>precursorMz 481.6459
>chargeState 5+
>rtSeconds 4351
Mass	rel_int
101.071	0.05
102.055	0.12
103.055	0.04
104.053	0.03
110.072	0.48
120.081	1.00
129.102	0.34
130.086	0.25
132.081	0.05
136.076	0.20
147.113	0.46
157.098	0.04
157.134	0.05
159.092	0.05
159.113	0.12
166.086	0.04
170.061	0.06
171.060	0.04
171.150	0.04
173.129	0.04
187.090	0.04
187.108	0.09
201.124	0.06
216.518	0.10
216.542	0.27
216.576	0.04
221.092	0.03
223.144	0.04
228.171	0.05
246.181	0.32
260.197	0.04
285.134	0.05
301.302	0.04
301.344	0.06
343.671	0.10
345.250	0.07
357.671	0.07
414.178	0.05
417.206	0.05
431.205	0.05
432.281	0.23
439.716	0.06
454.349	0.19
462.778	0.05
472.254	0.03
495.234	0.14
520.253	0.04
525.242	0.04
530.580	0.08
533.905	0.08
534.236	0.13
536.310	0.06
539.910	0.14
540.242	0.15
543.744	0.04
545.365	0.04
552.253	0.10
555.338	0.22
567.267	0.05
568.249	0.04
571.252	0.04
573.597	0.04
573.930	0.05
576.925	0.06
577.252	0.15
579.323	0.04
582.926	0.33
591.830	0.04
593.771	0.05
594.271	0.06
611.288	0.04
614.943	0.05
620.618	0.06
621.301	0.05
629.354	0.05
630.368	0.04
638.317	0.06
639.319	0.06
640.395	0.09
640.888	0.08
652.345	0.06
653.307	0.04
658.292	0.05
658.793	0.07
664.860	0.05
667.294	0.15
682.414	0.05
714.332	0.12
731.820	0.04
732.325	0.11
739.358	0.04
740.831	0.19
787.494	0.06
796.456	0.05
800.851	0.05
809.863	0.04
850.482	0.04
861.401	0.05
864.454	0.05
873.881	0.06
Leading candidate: FTDRGHFQNTEFHELISVVK
Probability: 99%
Other possibilities: none
PTMs: none
Elemental formula: C109H162N30O32
Precursor error: -1.7 ppm
Matched intensity: 62%
Backbone bonds with an ion: 14 of 19
From protein: Serine hydrolase RBBP9 (Rbbp9, O88851)
Position in protein: 160-179
Observed mass: 2403.193 Da
Peak identities:
ion	m/z
imm Q	101.071
imm E	102.055
imm H	110.072
imm F	120.081
y1-H2O	129.102
y1-NH3	130.086
y1	147.113
int. SV-CO	159.113
y3++	173.129
int. SV	187.108
int. IS	201.124
y2-H2O	228.171
y2	246.181
int. HF	285.134
y3	345.250
b6++	357.671
int. EFH	414.178
b7++	431.205
y4	432.281
y8++	462.778
b8++	495.234
b4	520.253
y9++	536.310
b13+++	539.910
b13+++ isotope	540.242
b9-NH3++	543.744
y5	545.365
b9++	552.253
b14+++	582.926
y10-H2O++	591.830
b10-H2O++	593.771
b10-NH3++	594.271
b15+++	620.618
b11-H2O++	658.292
b11-NH3++	658.793
b11++	667.294
b6	714.332
b12-H2O++	731.820
b12-NH3++	732.325
b12++	740.831
y7	787.494
b13-NH3++	800.851
b7	861.401
b14++	873.881

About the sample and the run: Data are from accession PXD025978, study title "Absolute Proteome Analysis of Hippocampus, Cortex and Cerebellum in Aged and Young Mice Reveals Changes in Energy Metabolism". The sample derives from Mus musculus. Recorded for this sample: strain: C57BL/10J; extract: SDS lysate, MED FASP LysC and trypsin digest. Protease: trypsin. Instrument: Q Exactive HF, HCD.